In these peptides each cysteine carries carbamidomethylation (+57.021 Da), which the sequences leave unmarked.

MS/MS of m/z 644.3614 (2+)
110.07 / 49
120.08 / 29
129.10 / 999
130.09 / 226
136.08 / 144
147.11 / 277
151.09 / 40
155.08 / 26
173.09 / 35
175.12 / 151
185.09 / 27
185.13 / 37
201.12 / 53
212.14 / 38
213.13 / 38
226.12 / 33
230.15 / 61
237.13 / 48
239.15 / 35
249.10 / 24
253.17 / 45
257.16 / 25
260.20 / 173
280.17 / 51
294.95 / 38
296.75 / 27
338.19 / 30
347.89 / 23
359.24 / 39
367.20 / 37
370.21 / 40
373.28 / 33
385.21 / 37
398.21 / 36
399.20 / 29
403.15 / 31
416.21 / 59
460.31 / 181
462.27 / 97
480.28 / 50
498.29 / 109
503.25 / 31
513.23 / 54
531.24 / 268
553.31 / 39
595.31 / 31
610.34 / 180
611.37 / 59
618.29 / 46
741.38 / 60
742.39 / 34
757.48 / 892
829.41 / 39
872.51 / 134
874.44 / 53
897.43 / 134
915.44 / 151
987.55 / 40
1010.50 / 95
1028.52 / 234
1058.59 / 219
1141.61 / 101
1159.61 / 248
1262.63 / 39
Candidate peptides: {"KTADDPSLSLIK": 0.99}
Elemental formula: C56H98N14O20 | Calculated mass: 1286.7082 Da | Precursor error: +0.1 ppm | Share of listed intensity explained: 74% | Cleavages seen: 9 of 11 | From protein: Dolichyl-diphosphooligosaccharide--protein glycosyltransferase 48 kDa subunit (DDOST, P39656) | Residues: 77-88 | Protein's organism: Homo sapiens | Observed mass: 1286.708 Da
Explained peaks: 147.11 y1, 260.20 y2, 373.28 y3, 460.31 y4, 757.48 y7, 872.51 y8, 987.55 y9, 1058.59 y10, 1159.61 y11, 230.15 b2, 416.21 b4, 531.24 b5, 915.44 b9, 1028.52 b10, 1141.61 b11, 129.10 y1-H2O, 130.09 y1-NH3, 212.14 b2-H2O, 213.13 b2-NH3, 398.21 b4-H2O, 513.23 b5-H2O, 897.43 b9-H2O, 1010.50 b10-H2O, 155.08 int TA-H2O, 173.09 int TA, 185.09 int PS, 201.12 int SL, 403.15 int TADD, 498.29 int PSLSL

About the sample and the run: The sample originates from Homo sapiens. Fragmentation technique: HCD.